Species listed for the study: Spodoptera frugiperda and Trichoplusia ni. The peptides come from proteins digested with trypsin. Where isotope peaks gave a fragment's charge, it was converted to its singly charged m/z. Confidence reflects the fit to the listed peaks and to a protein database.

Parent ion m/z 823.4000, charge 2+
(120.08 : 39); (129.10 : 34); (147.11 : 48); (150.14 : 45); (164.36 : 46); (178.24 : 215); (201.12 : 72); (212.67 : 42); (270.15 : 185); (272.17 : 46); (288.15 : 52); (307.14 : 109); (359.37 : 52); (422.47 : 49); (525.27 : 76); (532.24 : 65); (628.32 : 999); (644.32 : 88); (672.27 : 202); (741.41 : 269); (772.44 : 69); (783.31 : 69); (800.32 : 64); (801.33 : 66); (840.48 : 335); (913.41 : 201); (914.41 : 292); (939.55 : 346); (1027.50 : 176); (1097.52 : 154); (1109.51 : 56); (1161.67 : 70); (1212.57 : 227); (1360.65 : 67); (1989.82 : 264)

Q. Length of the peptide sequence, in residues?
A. It has 14 residues.

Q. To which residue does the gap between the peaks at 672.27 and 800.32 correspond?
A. A residue mass of 128.06, that of glutamine (Q), matches the observed gap of 128.05.

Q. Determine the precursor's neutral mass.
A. 1644.785 Da. Working: subtract the proton mass 1.00728 from the m/z, then multiply by 2.

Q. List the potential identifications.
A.
- SSLFNALLQSDYC[Carbamidomethyl]K [0.99]

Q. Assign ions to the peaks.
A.
120.08	imm F
129.10	y1-18
147.11	y1
270.15	b3-18
288.15	b3
307.14	y2
532.24	b5-17
672.27	y5
783.31	y6-17
800.32	y6
913.41	y7
1097.52	y9

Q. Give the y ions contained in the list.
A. y1, y2, y5, y6, y7 and y9.

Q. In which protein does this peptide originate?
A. Nitric oxide-associated protein 1 (LOC118262581, A0A9R0EF63, Spodoptera frugiperda), residues 399 to 412 (shared; other genes: 2).

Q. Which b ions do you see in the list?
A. b3.

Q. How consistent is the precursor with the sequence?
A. m/z calculated: 823.3982. Resulting error: +2.2 ppm.